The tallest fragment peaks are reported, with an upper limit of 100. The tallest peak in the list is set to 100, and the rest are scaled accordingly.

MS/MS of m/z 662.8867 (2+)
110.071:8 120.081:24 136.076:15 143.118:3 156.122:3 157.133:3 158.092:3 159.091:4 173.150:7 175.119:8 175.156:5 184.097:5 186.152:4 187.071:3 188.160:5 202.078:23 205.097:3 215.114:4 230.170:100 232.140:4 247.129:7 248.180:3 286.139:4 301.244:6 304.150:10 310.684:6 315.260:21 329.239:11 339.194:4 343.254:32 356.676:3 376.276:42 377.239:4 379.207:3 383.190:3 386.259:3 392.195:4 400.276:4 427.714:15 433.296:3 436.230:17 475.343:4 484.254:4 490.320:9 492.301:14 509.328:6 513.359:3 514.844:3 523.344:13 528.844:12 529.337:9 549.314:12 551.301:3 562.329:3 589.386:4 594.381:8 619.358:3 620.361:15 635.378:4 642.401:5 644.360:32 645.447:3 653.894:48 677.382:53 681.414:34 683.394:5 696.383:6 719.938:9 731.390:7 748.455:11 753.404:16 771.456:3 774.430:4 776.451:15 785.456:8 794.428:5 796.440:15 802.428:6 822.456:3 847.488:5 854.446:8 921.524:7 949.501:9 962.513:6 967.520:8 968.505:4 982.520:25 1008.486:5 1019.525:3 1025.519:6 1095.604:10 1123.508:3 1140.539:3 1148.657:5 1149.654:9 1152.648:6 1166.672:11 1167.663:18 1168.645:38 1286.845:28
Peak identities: 376.276 y(1)+, 523.344 y(2)+, 594.381 y(3)+, 681.414 y(4)+, 796.440 y(5)+, 982.520 y(6)+, 343.254 b(1)+, 529.337 b(2)+, 644.360 b(3)+, 731.390 b(4)+, 802.428 b(5)+, 949.501 b(6)+, 315.260 a(1)+, 774.430 a(5)+, 120.081 imm F, 159.091 imm W, 230.170 whole tag
Candidate sequences: {"(tmt)-LWN(deam)SAFK(tmt)": "99%"}
Calculated mass: 1323.7593 Da
Matched intensity: 36%
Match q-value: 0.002
Order not fixed by the main ion series: none

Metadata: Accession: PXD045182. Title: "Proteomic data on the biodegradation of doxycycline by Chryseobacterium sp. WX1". The sample was prepared from Chryseobacterium sp. P567. Sample conditions: strain: WX1; material: cells; time: 24 h; medium: doxycycline degradation medium. The protease here was trypsin. The instrument in this experiment was Orbitrap Exploris 480; ions were fragmented by HCD.